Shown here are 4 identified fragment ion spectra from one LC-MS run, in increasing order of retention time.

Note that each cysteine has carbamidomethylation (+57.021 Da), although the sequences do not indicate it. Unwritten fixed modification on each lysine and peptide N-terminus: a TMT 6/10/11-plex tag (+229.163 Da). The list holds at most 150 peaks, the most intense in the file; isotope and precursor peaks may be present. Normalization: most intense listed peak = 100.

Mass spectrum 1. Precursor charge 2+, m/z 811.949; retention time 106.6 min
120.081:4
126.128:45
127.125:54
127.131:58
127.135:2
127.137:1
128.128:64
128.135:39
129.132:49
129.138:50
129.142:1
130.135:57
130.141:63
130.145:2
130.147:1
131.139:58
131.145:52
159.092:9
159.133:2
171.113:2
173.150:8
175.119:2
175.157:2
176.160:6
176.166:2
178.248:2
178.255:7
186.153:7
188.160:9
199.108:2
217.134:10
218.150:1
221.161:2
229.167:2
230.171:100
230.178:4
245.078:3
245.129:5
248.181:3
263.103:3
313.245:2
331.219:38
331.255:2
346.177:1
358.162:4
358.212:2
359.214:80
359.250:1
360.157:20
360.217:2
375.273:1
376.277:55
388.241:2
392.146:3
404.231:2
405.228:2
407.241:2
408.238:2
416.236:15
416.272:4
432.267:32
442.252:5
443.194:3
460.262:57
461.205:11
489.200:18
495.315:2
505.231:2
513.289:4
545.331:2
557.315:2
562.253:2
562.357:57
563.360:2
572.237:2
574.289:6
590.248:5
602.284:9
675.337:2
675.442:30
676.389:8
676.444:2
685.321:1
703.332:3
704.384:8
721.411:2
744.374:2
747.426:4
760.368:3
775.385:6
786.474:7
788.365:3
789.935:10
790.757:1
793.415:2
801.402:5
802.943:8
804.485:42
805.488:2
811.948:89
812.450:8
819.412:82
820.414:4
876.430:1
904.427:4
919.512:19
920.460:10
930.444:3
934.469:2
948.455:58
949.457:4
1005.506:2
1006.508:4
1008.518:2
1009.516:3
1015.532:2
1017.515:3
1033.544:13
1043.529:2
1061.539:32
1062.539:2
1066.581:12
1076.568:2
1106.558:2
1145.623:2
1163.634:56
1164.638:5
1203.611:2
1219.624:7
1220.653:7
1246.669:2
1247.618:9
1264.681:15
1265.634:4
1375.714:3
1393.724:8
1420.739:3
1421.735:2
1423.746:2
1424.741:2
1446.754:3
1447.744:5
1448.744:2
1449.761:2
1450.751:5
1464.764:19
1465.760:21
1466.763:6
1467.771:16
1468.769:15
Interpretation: ETPFDELWK
Confidence in the match: 0.99
Explained intensity: 85% | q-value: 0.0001 | Protein match: Radical SAM domain protein (Dhaf_3350, B8G2L8) | Protein's organism: Desulfitobacterium hafniense | Order taken from the database: none
Peak identities: Imm-F (120.081); reporter ion (126.128); reporter ion (127.125); reporter ion (127.131); reporter ion (127.135); reporter ion (127.137); reporter ion (128.128); reporter ion (128.135); reporter ion (129.132); reporter ion (129.138); reporter ion (129.142); reporter ion (130.135); reporter ion (130.141); reporter ion (130.145); reporter ion (130.147); reporter ion (131.139); reporter ion (131.145); Imm-W (159.092); int. TP-CO (171.113); int. TP (199.108); int. PF-CO (217.134); cleaved tag (230.171); int. DE (245.078); int. PF (245.129); int. FD (263.103); a1 (331.219); int. TPF (346.177); int. DEL (358.162); b1 (359.214); y1-NH3 (359.250); int. PFD (360.157); b1+i (360.217); y1 (376.277); int. FDE (392.146); a2 (432.267); b2-H2O (442.252); b2 (460.262); int. TPFD (461.205); int. PFDE (489.200); int. FDEL (505.231); y2-NH3 (545.331); b3 (557.315); y2 (562.357); y2+i (563.360); int. PFDEL (602.284); y3 (675.442); a4 (676.389); y3+i (676.444); b4 (704.384); y4-H2O (786.474); int. PFDELW (788.365); b5-H2O (801.402); precursor-H2O^2 (802.943); y4 (804.485); y4+i (805.488); precursor^2 (811.948); precursor^2+i (812.450); b5 (819.412); b5+i (820.414); y5 (919.512); a6 (920.460); b6-H2O (930.444); b6 (948.455); b6+i (949.457); a7 (1033.544); b7-H2O (1043.529); b7 (1061.539); b7+i (1062.539); y6 (1066.581); y7-H2O (1145.623); y7 (1163.634); y7+i (1164.638); a8 (1219.624); y8-H2O (1246.669); b8 (1247.618); y8 (1264.681)

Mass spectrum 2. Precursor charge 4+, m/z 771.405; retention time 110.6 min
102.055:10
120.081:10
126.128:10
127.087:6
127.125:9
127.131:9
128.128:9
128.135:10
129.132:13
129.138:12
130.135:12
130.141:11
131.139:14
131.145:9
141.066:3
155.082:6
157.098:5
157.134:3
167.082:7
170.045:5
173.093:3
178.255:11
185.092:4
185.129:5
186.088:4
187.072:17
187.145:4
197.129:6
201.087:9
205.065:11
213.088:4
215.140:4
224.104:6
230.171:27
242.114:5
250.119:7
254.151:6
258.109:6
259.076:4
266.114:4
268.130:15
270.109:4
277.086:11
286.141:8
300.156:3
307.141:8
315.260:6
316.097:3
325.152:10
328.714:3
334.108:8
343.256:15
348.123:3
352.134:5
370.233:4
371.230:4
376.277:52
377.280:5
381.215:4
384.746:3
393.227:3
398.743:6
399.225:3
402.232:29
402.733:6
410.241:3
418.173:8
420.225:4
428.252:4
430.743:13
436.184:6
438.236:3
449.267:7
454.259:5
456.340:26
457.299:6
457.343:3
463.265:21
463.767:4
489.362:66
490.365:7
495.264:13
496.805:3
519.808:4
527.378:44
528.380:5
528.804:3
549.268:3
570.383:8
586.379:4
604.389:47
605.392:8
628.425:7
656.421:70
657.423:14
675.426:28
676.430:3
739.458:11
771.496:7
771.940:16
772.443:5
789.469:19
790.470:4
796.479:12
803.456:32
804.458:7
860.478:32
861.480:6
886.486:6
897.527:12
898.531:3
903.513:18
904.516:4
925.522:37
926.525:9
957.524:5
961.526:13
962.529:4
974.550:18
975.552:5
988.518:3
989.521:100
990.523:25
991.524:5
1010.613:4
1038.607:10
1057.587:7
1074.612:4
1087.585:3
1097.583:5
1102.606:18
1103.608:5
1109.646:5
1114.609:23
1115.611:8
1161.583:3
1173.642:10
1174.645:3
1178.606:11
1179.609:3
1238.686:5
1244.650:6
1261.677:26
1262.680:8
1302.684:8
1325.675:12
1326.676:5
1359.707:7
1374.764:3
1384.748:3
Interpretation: LLAEM(+15.99)GEIAEGPSTIFGM(+15.99)ANNADLK
Confidence in the match: 0.99
Explained intensity: 81% | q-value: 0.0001 | Protein match: Oligopeptidase F (Dhaf_3050, B8G012) | Protein's organism: Desulfitobacterium hafniense | Order taken from the database: P12-I15, G17-M18
Peak identities: Imm-E (102.055); Imm-F (120.081); reporter ion (126.128); int. GP-CO (127.087); reporter ion (127.125); reporter ion (127.131); reporter ion (128.128); reporter ion (128.135); reporter ion (129.132); reporter ion (129.138); reporter ion (130.135); reporter ion (130.141); reporter ion (131.139); reporter ion (131.145); int. GP (155.082); int. PS-CO (157.098); int. LA-CO (157.134); int. PS-H2O (167.082); int. AE-CO (173.093); int. PS (185.092); int. LA (185.129); int. AN (186.088); int. GE (187.072); int. TI-CO (187.145); int. TI-H2O (197.129); int. AE (201.087); int. M(+15.99)G (205.065); int. TI (215.140); int. GPS-H2O (224.104); cleaved tag (230.171); int. GPS (242.114); int. AEG (258.109); int. EM(+15.99)-H2O (259.076); int. PST-H2O (268.130); int. EM(+15.99) (277.086); int. PST (286.141); int. GEI (300.156); a1 (315.260); int. EM(+15.99)G-H2O (316.097); int. EM(+15.99)G (334.108); b1 (343.256); int. AEM(+15.99) (348.123); int. FGM(+15.99) (352.134); y1 (376.277); y1+i (377.280); int. PSTI (399.225); b2 (456.340); b2+i (457.343); y2 (489.362); y2+i (490.365); b3 (527.378); b3+i (528.380); y3-H2O (586.379); y3 (604.389); y3+i (605.392); a4 (628.425); b4 (656.421); b4+i (657.423); y4 (675.426); y4+i (676.430); b5-CH4SO (739.458); y5 (789.469); y5+i (790.470); b6-CH4SO (796.479); b5 (803.456); b5+i (804.458); b6 (860.478); b6+i (861.480); y6-NH3 (886.486); y6 (903.513); y6+i (904.516); b7-CH4SO (925.522); b7-CH4SO+i (926.525); y7-NH3 (957.524); a7 (961.526); a7+i (962.529); y7 (974.550); y7+i (975.552); b7 (989.521); b7+i (990.523); b7+2i (991.524); b8-CH4SO (1038.607); y8-CH4SO (1057.587); a8 (1074.612); b8 (1102.606); b8+i (1103.608); b9-CH4SO (1109.646); y9-CH4SO (1114.609); y9-CH4SO+i (1115.611); y9-NH3 (1161.583); b9 (1173.642); b9+i (1174.645); y9 (1178.606); y9+i (1179.609); b10-CH4SO (1238.686); y10-CH4SO (1261.677); y10-CH4SO+i (1262.680); b10 (1302.684); y10 (1325.675); y10+i (1326.676); b11 (1359.707); y11-CH4SO (1374.764)

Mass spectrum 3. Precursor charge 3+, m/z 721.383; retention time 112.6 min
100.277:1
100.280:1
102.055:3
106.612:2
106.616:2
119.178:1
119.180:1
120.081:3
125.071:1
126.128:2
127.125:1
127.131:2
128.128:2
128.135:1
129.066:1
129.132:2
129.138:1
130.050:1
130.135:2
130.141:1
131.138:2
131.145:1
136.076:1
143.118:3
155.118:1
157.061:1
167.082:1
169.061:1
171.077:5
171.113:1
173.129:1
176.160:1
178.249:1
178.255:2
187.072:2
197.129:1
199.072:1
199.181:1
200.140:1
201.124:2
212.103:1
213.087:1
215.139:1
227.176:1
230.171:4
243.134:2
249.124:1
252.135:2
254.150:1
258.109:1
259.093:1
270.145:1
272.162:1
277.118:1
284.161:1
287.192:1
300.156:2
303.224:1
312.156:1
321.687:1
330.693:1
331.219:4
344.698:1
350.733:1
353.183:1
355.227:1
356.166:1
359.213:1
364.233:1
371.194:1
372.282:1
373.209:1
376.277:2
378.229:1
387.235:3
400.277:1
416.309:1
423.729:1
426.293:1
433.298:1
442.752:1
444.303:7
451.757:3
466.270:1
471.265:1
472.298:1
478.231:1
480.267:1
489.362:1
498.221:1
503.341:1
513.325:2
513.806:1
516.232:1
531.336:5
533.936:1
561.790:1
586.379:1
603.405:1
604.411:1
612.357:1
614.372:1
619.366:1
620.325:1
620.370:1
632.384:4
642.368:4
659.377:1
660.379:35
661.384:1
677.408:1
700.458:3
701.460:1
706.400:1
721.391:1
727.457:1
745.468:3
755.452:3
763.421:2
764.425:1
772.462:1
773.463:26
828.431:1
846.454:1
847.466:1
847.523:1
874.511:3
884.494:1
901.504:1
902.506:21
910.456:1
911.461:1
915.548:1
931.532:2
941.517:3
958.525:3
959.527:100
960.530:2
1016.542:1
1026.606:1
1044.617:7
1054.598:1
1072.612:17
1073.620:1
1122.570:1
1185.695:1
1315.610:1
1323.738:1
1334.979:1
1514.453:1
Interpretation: ELFSGM(+15.99)FEEFPNLK
Confidence in the match: 0.90
Explained intensity: 16% | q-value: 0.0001 | Protein match: Amidohydrolase 2 (Dhaf_1832, B8FQI4) | Protein's organism: Desulfitobacterium hafniense | Order taken from the database: F7-E9
Peak identities: Imm-E (102.055); Imm-F (120.081); reporter ion (126.128); reporter ion (127.125); reporter ion (127.131); reporter ion (128.128); reporter ion (128.135); reporter ion (129.132); reporter ion (129.138); reporter ion (130.135); reporter ion (130.141); reporter ion (131.138); reporter ion (131.145); int. PN (212.103); cleaved tag (230.171); int. FE-CO (249.124); int. EE (259.093); int. FE (277.118); a1 (331.219); y4^2 (350.733); b1 (359.213); y1 (376.277); a2 (444.303); b2 (472.298); y2 (489.362); y3-NH3 (586.379); y3 (603.405); y3+i (604.411); b3 (619.366); b3+i (620.370); y4 (700.458); y4+i (701.460); b4 (706.400); b5 (763.421); b5+i (764.425); b6-CH4SO (846.454); y5 (847.523); b6 (910.456); b6+i (911.461); b8-CH4SO (1122.570); b9 (1315.610)

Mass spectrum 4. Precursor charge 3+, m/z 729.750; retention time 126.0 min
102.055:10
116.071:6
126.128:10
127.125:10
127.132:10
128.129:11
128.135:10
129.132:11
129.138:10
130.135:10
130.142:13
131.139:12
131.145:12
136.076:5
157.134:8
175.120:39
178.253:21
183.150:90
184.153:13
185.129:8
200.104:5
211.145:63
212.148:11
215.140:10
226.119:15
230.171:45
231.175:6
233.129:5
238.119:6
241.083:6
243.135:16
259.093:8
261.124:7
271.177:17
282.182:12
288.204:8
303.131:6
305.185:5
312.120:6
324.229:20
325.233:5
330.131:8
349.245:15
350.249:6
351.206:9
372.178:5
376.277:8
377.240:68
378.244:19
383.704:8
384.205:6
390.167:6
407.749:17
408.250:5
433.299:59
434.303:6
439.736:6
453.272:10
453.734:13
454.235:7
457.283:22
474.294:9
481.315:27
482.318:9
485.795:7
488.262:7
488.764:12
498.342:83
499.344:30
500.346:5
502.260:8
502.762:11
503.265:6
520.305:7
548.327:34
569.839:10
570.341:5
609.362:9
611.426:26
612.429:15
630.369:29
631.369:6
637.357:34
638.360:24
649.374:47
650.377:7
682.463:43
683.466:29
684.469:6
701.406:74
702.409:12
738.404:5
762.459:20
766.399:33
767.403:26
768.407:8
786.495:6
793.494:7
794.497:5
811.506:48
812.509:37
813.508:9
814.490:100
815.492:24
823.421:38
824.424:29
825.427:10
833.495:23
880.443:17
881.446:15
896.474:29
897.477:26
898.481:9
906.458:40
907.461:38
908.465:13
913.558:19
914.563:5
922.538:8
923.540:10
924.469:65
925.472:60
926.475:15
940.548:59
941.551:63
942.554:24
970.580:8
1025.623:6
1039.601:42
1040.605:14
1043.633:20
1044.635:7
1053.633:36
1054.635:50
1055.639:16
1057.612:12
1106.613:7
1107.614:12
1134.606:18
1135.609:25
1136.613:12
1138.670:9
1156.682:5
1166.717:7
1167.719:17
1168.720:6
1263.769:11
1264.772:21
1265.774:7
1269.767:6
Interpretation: FPYEGTPLLEEALPILR
Confidence in the match: 0.99
Explained intensity: 56% | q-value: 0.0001 | Protein match: DNA polymerase III subunit alpha (Dhaf_2410, B8FTK4) | Protein's organism: Desulfitobacterium hafniense | Order taken from the database: P14-I15
Peak identities: Imm-E (102.055); reporter ion (126.128); reporter ion (127.125); reporter ion (127.132); reporter ion (128.129); reporter ion (128.135); reporter ion (129.132); reporter ion (129.138); reporter ion (130.135); reporter ion (130.142); reporter ion (131.139); reporter ion (131.145); Imm-Y (136.076); y1 (175.120); cleaved tag (230.171); cleaved tag+i (231.175); y2-NH3 (271.177); int. ALP (282.182); y2 (288.204); int. EEA-H2O (312.120); int. PLL (324.229); int. PLL+i (325.233); int. EEA (330.131); a1 (349.245); a1+i (350.249); int. LEE (372.178); b1 (377.240); b1+i (378.244); int. PYE (390.167); int. PLLE (453.272); b2 (474.294); y4-NH3 (481.315); y4-NH3+i (482.318); y4 (498.342); y4+i (499.344); y4+2i (500.346); a3 (609.362); y5 (611.426); y5+i (612.429); b3 (637.357); b3+i (638.360); y6 (682.463); y6+i (683.466); y6+2i (684.469); a4 (738.404); b4 (766.399); b4+i (767.403); b4+2i (768.407); y7-H2O (793.494); y7-H2O+i (794.497); y7 (811.506); y7+i (812.509); y7+2i (813.508); b5 (823.421); b5+i (824.424); b5+2i (825.427); a6 (896.474); a6+i (897.477); a6+2i (898.481); b6-H2O (906.458); b6-H2O+i (907.461); b6-H2O+2i (908.465); y8-H2O (922.538); b6 (924.469); b6+i (925.472); b6+2i (926.475); y8 (940.548); y8+i (941.551); y8+2i (942.554); y9 (1053.633); a8 (1106.613); b8 (1134.606); b8+i (1135.609); b8+2i (1136.613); y10 (1166.717); y11 (1263.769)

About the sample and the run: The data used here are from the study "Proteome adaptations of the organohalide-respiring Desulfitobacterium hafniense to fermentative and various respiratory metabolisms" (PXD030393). Species of origin: Desulfitobacterium hafniense DCB-2. Recorded for this sample: strain: DCB-2; material: cells; extract: OFF-Gel peptide fraction; fraction: 01. Digested with trypsin. Fragmentation by HCD; spectra measured on Orbitrap Fusion Lumos.